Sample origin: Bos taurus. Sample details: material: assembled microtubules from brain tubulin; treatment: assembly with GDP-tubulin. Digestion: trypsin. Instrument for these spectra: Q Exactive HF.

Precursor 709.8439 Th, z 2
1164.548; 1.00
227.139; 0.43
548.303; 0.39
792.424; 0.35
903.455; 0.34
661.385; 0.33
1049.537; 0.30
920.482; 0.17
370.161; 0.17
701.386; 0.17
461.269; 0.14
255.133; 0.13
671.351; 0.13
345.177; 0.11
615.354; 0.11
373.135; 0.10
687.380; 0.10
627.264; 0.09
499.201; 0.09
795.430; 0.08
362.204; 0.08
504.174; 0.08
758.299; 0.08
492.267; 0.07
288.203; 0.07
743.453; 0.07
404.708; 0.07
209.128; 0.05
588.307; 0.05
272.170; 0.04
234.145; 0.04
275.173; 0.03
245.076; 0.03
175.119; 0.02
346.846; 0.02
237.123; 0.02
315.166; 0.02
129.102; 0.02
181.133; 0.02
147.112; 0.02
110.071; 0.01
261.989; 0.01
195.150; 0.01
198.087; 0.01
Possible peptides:
1. (+26)-EVDEQMLSVQSK (strong, 90%)
Calculated monoisotopic mass: 1417.6759 Da
Intensity explained: 80%
From protein: Tubulin beta-4A chain (TUBB4A, Q3ZBU7)
Protein positions: 325-336
Taxon: Bos taurus
Measured neutral mass: 1417.673 Da
Peaks accounted for:
ion	m/z
y_10	1164.548
a_2	227.139
y_5	548.303
y_7	792.424
y_8-17	903.455
y_6	661.385
y_9	1049.537
y_8	920.482
b_3	370.161
y_4	461.269
b_2	255.133
y_3-17	345.177
internal DEQ	373.135
b_5	627.264
b_4	499.201
y_3	362.204
internal DEQM	504.174
b_6	758.299
y_2	234.145
internal DE	245.076
b_2-18	237.123
internal SVQ	315.166
y_1-18	129.102
y_1	147.112